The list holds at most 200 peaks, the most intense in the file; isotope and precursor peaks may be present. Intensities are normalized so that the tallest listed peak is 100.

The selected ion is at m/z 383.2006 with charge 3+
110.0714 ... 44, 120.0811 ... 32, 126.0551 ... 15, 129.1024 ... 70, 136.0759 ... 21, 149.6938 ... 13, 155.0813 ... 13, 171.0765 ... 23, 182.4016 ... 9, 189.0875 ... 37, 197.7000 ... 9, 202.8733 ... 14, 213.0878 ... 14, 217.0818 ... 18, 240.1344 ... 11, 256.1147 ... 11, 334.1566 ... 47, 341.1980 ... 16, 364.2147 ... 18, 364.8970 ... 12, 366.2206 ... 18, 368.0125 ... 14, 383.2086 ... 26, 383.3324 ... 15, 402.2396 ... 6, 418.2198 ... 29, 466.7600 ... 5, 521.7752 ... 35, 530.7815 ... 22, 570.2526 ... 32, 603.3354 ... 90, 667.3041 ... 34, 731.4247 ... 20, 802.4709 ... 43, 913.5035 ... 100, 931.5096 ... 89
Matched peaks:
m/z 189.0875: a2
m/z 217.0818: b2
m/z 366.2206: y6++
m/z 418.2198: y3
m/z 521.7752: y9-H2O++
m/z 530.7815: y9++
m/z 603.3354: y5
m/z 731.4247: y6
m/z 802.4709: y7
m/z 913.5035: y8-H2O
m/z 931.5096: y8
Possible identities:
* SEEAKGKGRW - firm
Elemental formula: C49H78N16O16 | Precursor error: +1.6 ppm | Observed mass: 1146.580 Da

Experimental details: Organism: Homo sapiens. Experimental condition: material: primary tumor tissue (colon); clinical group: colorectal signet ring cell carcinoma; extract: HLA class I peptides (W6/32 immunoprecipitation). Protease digestion: not performed. The mass spectrometer was Orbitrap Ascend.